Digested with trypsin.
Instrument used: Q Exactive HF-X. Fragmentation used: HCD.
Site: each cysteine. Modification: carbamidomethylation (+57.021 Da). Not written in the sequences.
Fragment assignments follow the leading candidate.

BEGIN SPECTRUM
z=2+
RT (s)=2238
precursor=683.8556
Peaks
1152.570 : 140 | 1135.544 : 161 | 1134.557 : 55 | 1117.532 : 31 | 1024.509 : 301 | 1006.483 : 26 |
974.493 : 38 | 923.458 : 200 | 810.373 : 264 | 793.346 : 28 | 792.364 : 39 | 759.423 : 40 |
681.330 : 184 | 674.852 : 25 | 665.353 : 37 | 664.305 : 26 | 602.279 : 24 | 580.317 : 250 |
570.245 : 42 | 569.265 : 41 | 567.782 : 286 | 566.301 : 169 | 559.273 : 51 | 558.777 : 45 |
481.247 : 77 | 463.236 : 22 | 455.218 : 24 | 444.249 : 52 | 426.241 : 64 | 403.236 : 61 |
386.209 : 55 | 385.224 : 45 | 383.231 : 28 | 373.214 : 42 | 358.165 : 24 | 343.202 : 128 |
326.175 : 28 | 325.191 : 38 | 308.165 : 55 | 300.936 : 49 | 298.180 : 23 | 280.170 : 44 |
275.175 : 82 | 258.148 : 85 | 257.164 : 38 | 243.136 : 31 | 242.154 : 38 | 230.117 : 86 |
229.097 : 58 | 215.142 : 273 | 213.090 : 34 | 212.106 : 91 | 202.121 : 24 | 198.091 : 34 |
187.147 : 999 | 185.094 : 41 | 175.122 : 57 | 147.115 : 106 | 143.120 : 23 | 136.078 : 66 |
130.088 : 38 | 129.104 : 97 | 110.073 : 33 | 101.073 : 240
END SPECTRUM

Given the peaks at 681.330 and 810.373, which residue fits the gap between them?
For a gap of 129.043, the match is glutamate (E), with residue mass 129.043.

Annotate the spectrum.
y1: 147.115
y2: 275.175
y3: 403.236
y4: 566.301
y5: 681.330
y6: 810.373
y7: 923.458
y8: 1024.509
y9: 1152.570
b2: 215.142
b3: 343.202
b4: 444.249
y1-H2O: 129.104
y1-NH3: 130.088
y2-H2O: 257.164
y2-NH3: 258.148
y3-H2O: 385.224
y3-NH3: 386.209
y5-NH3: 664.305
y6-H2O: 792.364
y6-NH3: 793.346
y9-H2O: 1134.557
y9-NH3: 1135.544
y9-H2O++: 567.782
b3-H2O: 325.191
b3-NH3: 326.175
b4-H2O: 426.241
a2: 187.147
parent-H2O++: 674.852
internal QT-CO: 202.121
internal QT-H2O: 212.106
internal QT: 230.117
internal IQ: 242.154
internal LE: 243.136
internal LED: 358.165
imm Q: 101.073
imm Y: 136.078

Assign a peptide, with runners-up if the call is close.
1. TIQTLEDYQQK - 0.99

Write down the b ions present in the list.
b2, b3 and b4.